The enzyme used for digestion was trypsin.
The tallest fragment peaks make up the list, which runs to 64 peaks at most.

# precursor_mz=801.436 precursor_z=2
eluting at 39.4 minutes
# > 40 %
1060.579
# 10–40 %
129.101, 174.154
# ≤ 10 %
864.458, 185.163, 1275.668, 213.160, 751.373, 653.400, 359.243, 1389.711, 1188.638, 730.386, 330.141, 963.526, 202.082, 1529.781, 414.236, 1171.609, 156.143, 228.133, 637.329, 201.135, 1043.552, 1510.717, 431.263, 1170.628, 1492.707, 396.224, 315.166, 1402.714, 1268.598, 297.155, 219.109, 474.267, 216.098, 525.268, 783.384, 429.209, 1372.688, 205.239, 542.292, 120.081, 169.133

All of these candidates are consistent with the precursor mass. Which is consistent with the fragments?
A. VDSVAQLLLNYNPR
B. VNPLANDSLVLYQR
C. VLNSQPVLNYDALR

C, which is VLNSQPVLNYDALR. How many b and y ions does each candidate match? 0 for A, 0 for B and 13 for C.

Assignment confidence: 0.99
Fragment assignments: y9 = 1060.579, y7 = 864.458, a2 = 185.163, y11 = 1275.668, b2 = 213.160, y6 = 751.373, y3 = 359.243, y12 = 1389.711, y10 = 1188.638, int NSQ = 330.141, y8 = 963.526, int NS = 202.082, b4 = 414.236, y10-NH3 = 1171.609, int LN = 228.133, y5 = 637.329, y9-NH3 = 1043.552, y10-H2O = 1170.628, b4-H2O = 396.224, int LNS = 315.166, int LNS-H2O = 297.155, y4 = 474.267, int SQ = 216.098, b5-NH3 = 525.268, y12-NH3 = 1372.688, b5 = 542.292